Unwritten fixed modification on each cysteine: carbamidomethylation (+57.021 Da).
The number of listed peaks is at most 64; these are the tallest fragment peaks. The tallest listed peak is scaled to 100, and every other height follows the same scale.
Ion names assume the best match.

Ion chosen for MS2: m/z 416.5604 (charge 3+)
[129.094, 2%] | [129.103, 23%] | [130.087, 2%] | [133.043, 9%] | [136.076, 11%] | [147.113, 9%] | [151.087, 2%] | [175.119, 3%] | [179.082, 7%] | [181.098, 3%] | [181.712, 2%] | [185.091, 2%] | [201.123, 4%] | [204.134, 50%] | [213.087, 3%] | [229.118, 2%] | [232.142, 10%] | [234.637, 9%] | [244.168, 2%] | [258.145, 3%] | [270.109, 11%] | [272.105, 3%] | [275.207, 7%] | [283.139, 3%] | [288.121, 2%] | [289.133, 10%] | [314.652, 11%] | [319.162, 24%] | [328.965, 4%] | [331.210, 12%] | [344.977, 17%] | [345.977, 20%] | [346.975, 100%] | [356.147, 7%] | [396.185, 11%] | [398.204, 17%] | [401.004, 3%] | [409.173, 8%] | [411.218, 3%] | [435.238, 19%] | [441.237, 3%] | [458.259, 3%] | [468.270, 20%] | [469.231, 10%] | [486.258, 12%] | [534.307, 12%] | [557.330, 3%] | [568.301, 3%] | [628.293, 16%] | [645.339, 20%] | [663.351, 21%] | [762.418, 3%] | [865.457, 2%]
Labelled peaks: 129.10 [y1-H2O] | 130.09 [y1-NH3] | 133.04 [imm. C(cam)] | 147.11 [y1] | 258.15 [b2] | 275.21 [y2] | 356.15 [b3-NH3] | 435.24 [y3] | 458.26 [a4] | 469.23 [b4-NH3] | 486.26 [b4] | 534.31 [y4] | 568.30 [b5-NH3] | 645.34 [y5-H2O] | 663.35 [y5] | 762.42 [y6]
Interpretation: KEDLVEVCKK
Confidence in the match: confident
Chemical formula: C53H94N14O18S
Precursor error: +0.2 ppm
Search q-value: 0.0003

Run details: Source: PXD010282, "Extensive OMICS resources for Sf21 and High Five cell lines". The study covers Spodoptera frugiperda and Trichoplusia ni. Conditions of this sample: strain: High Five; material: cells; extract: tryptic peptides, high pH reversed-phase prefractionated; method: MaxQuant Andromeda peak list, HCD FTMS. Proteins were cut into peptides with trypsin. Processing: isotope clusters collapsed and converted to charge 1; other peaks left as measured.